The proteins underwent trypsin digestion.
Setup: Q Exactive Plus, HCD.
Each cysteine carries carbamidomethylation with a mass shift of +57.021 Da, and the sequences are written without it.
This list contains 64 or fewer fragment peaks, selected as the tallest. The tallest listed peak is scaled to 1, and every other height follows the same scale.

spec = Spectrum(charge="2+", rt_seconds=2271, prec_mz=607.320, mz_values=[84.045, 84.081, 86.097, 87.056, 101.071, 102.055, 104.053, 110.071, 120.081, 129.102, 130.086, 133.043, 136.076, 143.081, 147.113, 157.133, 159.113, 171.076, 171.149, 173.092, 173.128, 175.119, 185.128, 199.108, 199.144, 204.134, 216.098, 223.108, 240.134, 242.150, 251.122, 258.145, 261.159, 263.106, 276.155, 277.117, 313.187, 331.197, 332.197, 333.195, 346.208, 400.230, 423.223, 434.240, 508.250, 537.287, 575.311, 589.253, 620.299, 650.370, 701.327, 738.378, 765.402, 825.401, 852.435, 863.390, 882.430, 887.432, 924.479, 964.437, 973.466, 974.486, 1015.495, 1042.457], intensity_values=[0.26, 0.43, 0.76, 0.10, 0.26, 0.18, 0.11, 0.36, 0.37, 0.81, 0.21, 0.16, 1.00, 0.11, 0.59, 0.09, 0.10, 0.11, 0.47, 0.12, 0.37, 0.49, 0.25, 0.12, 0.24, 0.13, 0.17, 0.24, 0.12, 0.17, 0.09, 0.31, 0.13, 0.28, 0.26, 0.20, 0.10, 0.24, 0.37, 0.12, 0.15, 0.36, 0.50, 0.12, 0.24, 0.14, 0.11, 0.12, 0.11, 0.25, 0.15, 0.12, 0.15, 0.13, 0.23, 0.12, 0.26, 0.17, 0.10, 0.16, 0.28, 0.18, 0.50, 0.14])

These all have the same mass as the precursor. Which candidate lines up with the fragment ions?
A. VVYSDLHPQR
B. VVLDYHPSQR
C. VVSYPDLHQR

VVYSDLHPQR, labeled A.

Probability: 99%
Marked peaks: 84.045: Q-NH3 immonium | 86.097: L/I immonium | 101.071: Q immonium | 110.071: H immonium | 136.076: Y immonium | 171.149: a2+ | 175.119: y1+ | 199.144: b2+ | 400.230: y3+ | 508.250: y8++ | 537.287: y4+ | 650.370: y5+ | 765.402: y6+ | 852.435: y7+ | 1015.495: y8+